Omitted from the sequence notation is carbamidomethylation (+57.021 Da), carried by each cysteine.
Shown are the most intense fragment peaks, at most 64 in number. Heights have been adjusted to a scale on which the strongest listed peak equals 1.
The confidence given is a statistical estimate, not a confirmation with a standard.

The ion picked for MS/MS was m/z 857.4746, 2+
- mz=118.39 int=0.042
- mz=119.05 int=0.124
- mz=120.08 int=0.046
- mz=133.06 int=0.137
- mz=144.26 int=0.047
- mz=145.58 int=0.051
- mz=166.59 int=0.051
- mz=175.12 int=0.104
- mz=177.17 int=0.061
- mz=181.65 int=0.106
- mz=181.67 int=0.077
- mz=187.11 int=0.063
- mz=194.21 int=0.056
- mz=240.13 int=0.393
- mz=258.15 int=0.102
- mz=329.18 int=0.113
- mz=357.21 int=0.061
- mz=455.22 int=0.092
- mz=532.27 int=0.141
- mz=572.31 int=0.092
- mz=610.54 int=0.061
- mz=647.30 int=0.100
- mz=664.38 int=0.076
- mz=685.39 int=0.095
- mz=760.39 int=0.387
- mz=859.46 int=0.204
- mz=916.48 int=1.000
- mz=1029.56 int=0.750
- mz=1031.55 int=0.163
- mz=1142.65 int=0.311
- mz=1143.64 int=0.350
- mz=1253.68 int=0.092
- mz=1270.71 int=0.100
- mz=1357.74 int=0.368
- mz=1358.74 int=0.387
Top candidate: ASVVSQLLGVLDDLER
Confidence: 0.99
Elemental formula: C74H128N20O26
Calculated monoisotopic mass: 1712.9309 Da
Mass error: +2.2 ppm
Backbone bonds with an ion: 11 of 15
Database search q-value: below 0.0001
Protein match: Protein GrpE (grpE, P9WMT5)
Residues: 89-104
Neutral mass: 1712.935 Da
Matched peaks:
  916.48 y8
  1029.56 y9
  240.13 b3-H2O
  760.39 y6
  1358.74 y12 isotope
  1357.74 y12
  1143.64 y10 isotope
  1142.65 y10
  859.46 y7
  532.27 y4
  329.18 internal SQL
  175.12 y1
  258.15 b3
  1270.71 y11
  647.30 y5
  685.39 b7
  1253.68 y11-NH3
  572.31 b6
  187.11 internal SV

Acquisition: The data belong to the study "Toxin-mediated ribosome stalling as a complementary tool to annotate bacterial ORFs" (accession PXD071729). Origin (species): Mycobacterium tuberculosis H37Rv. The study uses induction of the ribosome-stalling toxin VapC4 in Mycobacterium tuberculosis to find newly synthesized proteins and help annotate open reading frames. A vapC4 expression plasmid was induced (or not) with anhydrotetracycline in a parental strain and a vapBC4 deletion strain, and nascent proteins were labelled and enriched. Proteins were digested with trypsin. The mass spectrometer was Orbitrap Eclipse.